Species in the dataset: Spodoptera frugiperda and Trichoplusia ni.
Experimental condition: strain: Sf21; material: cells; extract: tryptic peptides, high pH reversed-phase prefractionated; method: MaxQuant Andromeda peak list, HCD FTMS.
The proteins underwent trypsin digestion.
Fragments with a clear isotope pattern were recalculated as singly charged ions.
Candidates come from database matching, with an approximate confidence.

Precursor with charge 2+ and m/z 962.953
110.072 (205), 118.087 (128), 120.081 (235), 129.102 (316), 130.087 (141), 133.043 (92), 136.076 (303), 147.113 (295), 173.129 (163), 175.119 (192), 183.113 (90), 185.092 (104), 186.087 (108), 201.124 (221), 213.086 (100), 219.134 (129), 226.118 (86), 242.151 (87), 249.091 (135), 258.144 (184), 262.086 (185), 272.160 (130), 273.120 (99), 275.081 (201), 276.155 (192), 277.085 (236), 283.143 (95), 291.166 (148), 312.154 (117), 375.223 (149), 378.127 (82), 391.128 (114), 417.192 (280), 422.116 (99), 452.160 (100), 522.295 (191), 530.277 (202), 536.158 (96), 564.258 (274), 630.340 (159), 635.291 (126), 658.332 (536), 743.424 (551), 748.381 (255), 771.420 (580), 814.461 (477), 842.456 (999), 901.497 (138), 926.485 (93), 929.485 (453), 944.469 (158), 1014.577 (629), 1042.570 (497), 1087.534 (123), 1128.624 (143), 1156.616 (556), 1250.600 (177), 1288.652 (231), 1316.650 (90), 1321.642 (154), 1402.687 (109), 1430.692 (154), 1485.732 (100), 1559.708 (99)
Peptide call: RMELQLASLNC[+57.0215]NM[+15.9949]ETV (0.99)
Monoisotopic mass: 1923.8853 Da; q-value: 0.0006
Interpreted peaks: 118.087 y1; 133.043 imm. C(cam); 201.124 y2-H2O; 219.134 y2; 272.160 internal-LAS; 391.128 internal-NM[+15.9949]E; 417.192 b3; 422.116 internal-C[+57.0215]NM[+15.9949]; 530.277 b4; 536.158 internal-NC[+57.0215]NM[+15.9949]; 630.340 a5; 658.332 b5; 743.424 a6; 771.420 b6; 814.461 a7; 842.456 b7; 901.497 a8; 929.485 b8; 1014.577 a9; 1042.570 b9; 1128.624 a10; 1156.616 b10; 1288.652 a11; 1316.650 b11; 1402.687 a12; 1430.692 b12; 1559.708 b13-H2O